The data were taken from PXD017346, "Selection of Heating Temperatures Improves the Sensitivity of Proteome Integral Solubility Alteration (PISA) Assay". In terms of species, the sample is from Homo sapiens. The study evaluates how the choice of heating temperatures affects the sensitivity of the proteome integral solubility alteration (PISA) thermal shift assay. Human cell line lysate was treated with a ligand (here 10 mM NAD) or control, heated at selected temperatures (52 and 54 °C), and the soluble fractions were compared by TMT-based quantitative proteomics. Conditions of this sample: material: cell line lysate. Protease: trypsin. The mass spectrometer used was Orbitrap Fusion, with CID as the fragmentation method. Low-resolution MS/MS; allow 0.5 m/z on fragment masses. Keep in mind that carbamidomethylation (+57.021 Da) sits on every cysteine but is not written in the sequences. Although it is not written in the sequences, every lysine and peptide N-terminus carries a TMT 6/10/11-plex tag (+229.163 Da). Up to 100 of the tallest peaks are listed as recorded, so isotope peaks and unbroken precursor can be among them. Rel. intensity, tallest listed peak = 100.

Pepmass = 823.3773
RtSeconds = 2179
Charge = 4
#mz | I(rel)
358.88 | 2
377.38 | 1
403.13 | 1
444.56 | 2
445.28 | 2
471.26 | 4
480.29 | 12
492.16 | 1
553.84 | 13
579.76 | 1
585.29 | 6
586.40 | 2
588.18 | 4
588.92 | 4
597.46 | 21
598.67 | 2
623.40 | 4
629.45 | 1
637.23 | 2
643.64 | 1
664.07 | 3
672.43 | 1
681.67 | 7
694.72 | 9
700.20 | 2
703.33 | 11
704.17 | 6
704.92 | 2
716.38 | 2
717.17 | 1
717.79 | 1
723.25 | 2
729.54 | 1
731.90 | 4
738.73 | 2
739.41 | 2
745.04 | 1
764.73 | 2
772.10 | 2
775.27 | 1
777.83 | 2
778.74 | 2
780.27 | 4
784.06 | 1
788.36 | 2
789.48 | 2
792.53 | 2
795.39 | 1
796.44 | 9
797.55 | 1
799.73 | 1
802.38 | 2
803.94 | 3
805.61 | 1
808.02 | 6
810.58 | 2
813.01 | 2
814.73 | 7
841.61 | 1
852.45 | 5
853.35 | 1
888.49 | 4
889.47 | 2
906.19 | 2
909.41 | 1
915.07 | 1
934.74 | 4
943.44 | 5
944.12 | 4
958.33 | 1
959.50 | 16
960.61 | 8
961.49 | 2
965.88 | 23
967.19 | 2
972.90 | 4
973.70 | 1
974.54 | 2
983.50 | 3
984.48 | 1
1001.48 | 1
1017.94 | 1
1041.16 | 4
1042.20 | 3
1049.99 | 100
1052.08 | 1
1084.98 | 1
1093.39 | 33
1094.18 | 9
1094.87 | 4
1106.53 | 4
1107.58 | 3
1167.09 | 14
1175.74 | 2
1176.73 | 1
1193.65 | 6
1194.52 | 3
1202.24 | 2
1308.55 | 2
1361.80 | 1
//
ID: GAINMGDAFSPAPAGNQGPPPMMGMNM(ox)NNR
Probability correct: 0.70
Close rivals: GAINMGDAFSPAPAGNQGPPPMMGM(ox)NMNNR (confidence 0.25)
Same sequence; the site is what is uncertain.
Measured neutral mass: 3289.480 Da
Labelled peaks, assuming the first: 852.45: y7; 983.50: y8; 703.33: y12^2; 731.90: y13^2; 965.88: y18^2; 1093.39: y21^2; 1202.24: y23^2; 471.26: b3; 585.29: b4; 888.49: b7; 959.50: b8; 480.29: b8^2; 1106.53: b9; 553.84: b9^2; 943.44: b18^2; 597.46: b10^2 or y10-H2O^2; 586.40: b4+i; 853.35: y7+i; 889.47: b7+i; 960.61: b8+i; 984.48: y8+i; 1107.58: b9+i